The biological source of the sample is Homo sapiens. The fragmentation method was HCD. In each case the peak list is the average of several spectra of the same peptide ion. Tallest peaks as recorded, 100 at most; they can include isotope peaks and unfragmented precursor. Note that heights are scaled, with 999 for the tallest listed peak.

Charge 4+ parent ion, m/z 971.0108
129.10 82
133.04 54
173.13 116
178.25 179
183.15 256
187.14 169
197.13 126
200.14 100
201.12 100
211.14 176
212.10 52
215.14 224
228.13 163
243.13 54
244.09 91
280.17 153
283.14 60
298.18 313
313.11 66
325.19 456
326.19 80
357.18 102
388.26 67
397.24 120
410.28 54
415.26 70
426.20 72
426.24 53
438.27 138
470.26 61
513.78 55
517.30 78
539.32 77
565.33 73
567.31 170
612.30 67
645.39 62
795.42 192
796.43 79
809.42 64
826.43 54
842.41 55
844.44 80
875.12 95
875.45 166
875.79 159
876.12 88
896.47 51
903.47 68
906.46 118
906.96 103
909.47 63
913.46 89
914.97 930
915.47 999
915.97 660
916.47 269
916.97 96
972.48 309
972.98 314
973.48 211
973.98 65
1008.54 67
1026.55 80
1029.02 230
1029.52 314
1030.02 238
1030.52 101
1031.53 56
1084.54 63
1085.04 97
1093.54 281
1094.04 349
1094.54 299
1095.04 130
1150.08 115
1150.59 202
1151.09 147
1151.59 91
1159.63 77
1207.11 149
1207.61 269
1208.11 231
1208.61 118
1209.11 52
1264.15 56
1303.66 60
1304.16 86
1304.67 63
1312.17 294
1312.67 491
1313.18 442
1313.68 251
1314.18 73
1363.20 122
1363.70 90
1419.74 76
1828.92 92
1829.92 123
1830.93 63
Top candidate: ITTVSVNESLLTPLNLEIDPNAQC[+57.0215]VKQEEKEQIK (confident)
Explained intensity: 82% | Backbone bonds with an ion: 15 of 33 | Residues the ladder does not order: I1-T2, T3-V4, S5-E8, S9-T12, P13-L14, I18-D19, P20-N21, A22-V25, K26-Q27, Q32-K34
Fragment annotation: 129.10 = y1-18, 133.04 = C(cam) immonium, 173.13 = TV-28 internal, 183.15 = PL-28 internal, 187.14 = a2, 197.13 = b2-18, 200.14 = LN-28 internal, 201.12 = TV internal, 211.14 = PL internal, 212.10 = PN internal, 215.14 = b2, 228.13 = LN internal, 243.13 = LE internal, 244.09 = NE internal, 283.14 = PNA internal, 298.18 = b3-18, 325.19 = PLN internal, 326.19 = PLN internal isotope, 357.18 = NLE internal, 388.26 = y3, 397.24 = b4-18, 415.26 = b4, 426.24 = TPLN internal, 438.27 = PLNL internal, 470.26 = LNLE internal, 517.30 = y4, 567.31 = PLNLE internal, 645.39 = y5, 809.42 = y13^2, 826.43 = b8-18, 844.44 = b8, 875.12 = y22^3, 875.45 = y22^3 isotope, 875.79 = y22^3 2nd isotope, 876.12 = y22^3 3rd isotope, 903.47 = y7, 906.46 = y15-17^2, 906.96 = y15-17^2 isotope, 913.46 = b9-18, 914.97 = y15^2, 915.47 = y15^2 isotope, 915.97 = y15^2 2nd isotope, 916.47 = y15^2 3rd isotope, 1026.55 = b10-18, 1029.02 = y17^2, 1029.52 = y17^2 isotope, 1030.02 = y17^2 2nd isotope, 1030.52 = y17^2 3rd isotope, 1084.54 = y18-18^2, 1085.04 = y18-17^2, 1093.54 = y18^2, 1094.04 = y18^2 isotope, 1094.54 = y18^2 2nd isotope, 1095.04 = y18^2 3rd isotope, 1150.08 = y19^2, 1150.59 = y19^2 isotope, 1151.09 = y19^2 2nd isotope, 1151.59 = y19^2 3rd isotope, 1159.63 = y9, 1207.11 = y20^2, 1207.61 = y20^2 isotope, 1208.11 = y20^2 2nd isotope, 1208.61 = y20^2 3rd isotope, 1303.66 = y22-17^2, 1304.16 = y22-17^2 isotope, 1304.67 = y22-17^2 2nd isotope, 1312.17 = y22^2, 1312.67 = y22^2 isotope, 1313.18 = y22^2 2nd isotope, 1313.68 = y22^2 3rd isotope, 1828.92 = y15, 1829.92 = y15 isotope, 1830.93 = y15 2nd isotope